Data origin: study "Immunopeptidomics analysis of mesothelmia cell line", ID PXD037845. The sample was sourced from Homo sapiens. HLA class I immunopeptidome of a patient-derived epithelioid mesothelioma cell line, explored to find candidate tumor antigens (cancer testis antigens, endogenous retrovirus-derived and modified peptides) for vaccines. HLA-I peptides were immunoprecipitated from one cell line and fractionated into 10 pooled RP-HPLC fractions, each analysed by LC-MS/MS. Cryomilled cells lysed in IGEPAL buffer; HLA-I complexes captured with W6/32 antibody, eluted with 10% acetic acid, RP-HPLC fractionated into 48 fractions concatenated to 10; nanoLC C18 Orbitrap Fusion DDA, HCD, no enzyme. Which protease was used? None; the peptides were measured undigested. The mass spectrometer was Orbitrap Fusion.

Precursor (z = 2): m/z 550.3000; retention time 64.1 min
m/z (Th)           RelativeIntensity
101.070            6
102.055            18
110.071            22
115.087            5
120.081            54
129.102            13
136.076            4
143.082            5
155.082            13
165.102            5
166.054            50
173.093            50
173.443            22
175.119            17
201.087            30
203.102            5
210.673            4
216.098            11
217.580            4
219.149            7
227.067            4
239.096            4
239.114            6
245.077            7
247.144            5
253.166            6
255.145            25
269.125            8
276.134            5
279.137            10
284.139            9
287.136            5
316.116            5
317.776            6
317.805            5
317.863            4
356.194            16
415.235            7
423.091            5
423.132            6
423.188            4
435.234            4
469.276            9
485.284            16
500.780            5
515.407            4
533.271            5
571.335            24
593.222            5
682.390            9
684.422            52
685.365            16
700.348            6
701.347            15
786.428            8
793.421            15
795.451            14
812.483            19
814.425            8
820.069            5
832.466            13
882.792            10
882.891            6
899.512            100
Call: AESQLRPWL [99%]
Mods: none
Elemental formula: C50H78N14O14
Theoretical neutral mass: 1098.5822 Da
Matched intensity: 40%
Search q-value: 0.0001
Protein: Microtubule-actin cross-linking factor 1, isoforms 1/2/3/4/5 (MACF1, Q9UPN3)
Position in protein: 4585-4593
Protein's organism: Homo sapiens
Neutral mass: 1098.585 Da
Ions assigned: 415.235 = y3 +PWL | 571.335 = y4 +R | 684.422 = y5 +L | 812.483 = y6 +Q | 899.512 = y7 +S | 201.087 = b2 +AE | 685.365 = b6 | 795.451 = y6-NH3 | 173.093 = a2 | 485.284 = SQLR internal | 101.070 = imm Q | 102.055 = imm E